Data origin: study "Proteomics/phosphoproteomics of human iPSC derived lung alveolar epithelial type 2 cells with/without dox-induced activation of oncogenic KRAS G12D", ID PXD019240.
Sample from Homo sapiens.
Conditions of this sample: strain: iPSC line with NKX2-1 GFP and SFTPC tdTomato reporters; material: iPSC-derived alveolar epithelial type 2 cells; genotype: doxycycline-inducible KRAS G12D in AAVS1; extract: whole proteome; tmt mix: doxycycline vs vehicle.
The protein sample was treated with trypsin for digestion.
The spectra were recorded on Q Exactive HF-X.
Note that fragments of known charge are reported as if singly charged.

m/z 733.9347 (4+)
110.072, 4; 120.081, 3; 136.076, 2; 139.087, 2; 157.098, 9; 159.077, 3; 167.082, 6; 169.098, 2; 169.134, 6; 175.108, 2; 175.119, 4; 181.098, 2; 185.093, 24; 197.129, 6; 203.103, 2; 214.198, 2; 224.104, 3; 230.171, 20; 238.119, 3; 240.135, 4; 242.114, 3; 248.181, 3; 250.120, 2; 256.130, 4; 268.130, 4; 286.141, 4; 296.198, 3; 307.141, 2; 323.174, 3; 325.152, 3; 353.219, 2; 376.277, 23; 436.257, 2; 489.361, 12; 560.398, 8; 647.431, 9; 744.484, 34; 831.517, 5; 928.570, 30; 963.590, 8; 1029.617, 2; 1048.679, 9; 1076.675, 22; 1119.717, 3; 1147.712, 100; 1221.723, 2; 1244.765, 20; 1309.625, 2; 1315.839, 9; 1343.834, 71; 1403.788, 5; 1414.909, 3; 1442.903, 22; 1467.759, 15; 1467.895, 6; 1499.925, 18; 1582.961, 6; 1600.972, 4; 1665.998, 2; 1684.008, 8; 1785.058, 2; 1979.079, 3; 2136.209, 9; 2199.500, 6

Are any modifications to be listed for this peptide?
The answer is yes: a TMT 6/10/11-plex tag on the N-terminus, a TMT 6/10/11-plex tag on K2 and a TMT 6/10/11-plex tag on K23.

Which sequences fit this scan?
(tmt)-TK(tmt)TSSLAPVVGTTTTTPSPSAIK(tmt)
Confidence: near certain, 99%

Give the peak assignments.
157.10 [int(VG)]; 159.08 [int(GT)]; 167.08 [int(PS-H2O)]; 169.10 [int(AP)]; 169.13 [int(PV-CO)]; 175.11 [int(TT-CO)]; 185.09 [int(PS)]; 197.13 [int(PV)]; 203.10 [int(TT)]; 230.17 [cleaved tag]; 238.12 [int(PSA-H2O)]; 256.13 [int(PSA)]; 268.13 [int(TPS-H2O)]; 286.14 [int(TPS)]; 296.20 [int(PVV)]; 353.22 [int(PVVG)]; 376.28 [y_1]; 489.36 [y_2]; 560.40 [y_3]; 647.43 [y_4]; 744.48 [y_5]; 831.52 [y_6]; 928.57 [y_7]; 963.59 [b_5]; 1029.62 [y_8]; 1048.68 [a_6]; 1076.68 [b_6]; 1119.72 [a_7]; 1147.71 [b_7]; 1244.77 [b_8]; 1315.84 [a_9]; 1343.83 [b_9]; 1414.91 [a_10]; 1442.90 [b_10]; 1499.93 [b_11]; 1582.96 [b_12-H2O]; 1600.97 [b_12]; 1684.01 [b_13-H2O]; 1785.06 [b_14-H2O]

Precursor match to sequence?
Expected m/z 733.9348; deviation -0.1 ppm.

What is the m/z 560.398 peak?
The annotation at m/z 560.398 is y_3, which stands for the last 3 residues (AIK), charge 1+.